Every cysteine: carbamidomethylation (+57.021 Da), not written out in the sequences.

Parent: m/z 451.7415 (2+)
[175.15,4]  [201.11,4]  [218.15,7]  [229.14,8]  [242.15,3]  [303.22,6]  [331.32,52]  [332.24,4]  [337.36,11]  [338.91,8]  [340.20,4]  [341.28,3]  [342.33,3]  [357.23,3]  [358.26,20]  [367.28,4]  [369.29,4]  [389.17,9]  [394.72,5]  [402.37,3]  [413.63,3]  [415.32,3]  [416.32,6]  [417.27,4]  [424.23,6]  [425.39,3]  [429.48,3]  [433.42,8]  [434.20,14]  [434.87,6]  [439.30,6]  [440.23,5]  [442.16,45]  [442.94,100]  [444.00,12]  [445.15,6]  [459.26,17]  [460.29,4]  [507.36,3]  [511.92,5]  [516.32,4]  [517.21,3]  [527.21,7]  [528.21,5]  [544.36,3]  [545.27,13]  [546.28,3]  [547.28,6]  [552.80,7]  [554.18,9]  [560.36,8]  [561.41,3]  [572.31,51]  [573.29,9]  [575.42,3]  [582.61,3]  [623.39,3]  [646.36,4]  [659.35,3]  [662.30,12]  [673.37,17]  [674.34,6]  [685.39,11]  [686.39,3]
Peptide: CGILTPNK, very strong
Chemical formula: C38H67N11O12S; Error: -0.8 ppm; Intensity explained: 49%; Cleavages seen: 4 of 7; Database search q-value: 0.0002; Observed mass: 901.468 Da
Ions assigned:
358.26 → y3
459.26 → y4
572.31 → y5
685.39 → y6
218.15 → b2
331.32 → b3
545.27 → b5
340.20 → y3-H2O
527.21 → b5-H2O
303.22 → a3
442.94 → parent-H2O^2
460.29 → y4 iso1
546.28 → b5 iso1
573.29 → y5 iso1
686.39 → y6 iso1

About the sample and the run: Taxon: Magallana gigas. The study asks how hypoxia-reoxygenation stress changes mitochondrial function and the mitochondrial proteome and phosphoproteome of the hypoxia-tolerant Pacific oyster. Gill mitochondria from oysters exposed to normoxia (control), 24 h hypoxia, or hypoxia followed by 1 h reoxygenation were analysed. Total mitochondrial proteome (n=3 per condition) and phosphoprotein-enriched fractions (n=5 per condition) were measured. Digestion of the proteins employed trypsin. Fragments were measured at unit resolution, so match them within 0.5 m/z.